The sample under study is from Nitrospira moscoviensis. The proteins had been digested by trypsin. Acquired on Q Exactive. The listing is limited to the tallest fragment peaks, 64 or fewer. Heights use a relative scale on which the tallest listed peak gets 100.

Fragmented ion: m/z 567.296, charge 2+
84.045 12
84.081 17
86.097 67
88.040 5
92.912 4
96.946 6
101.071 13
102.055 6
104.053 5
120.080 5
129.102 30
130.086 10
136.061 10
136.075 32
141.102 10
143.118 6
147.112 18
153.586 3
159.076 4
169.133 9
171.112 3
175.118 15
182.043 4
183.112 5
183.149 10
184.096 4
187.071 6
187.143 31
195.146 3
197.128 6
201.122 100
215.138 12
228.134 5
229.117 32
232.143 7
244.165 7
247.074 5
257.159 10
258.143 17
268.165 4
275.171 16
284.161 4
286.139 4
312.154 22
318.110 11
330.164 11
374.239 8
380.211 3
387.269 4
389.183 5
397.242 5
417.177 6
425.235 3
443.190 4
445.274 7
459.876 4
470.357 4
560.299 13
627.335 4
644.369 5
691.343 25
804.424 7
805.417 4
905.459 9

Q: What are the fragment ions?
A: 201.122 a2, 86.097 immonium L/I, 229.117 b2, 187.143 internal LT-CO, 129.102 y1-H2O, 691.343 y6, 312.154 b3-H2O, 147.112 y1, 258.143 y2-NH3, 84.081 immonium K-NH3, 275.171 y2, 560.299 y5, 101.071 immonium Q, 84.045 immonium Q-NH3, 215.138 internal LT, 330.164 b3, 318.110 internal MDA, 257.159 y2-H2O, 130.086 y1-NH3, 374.239 y3, 804.424 y7, 445.274 y4, 143.118 internal AV-CO, 417.177 internal MDAV, 187.071 internal DA, 197.128 internal LT-H2O, 247.074 internal MD, 228.134 internal VQ, 88.040 a1, 104.053 immonium M, 159.076 internal DA-CO, 286.139 internal DAV, 425.235 b4-H2O, 171.112 internal AV

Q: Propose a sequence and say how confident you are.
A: DLTLMDAVQK (0.99)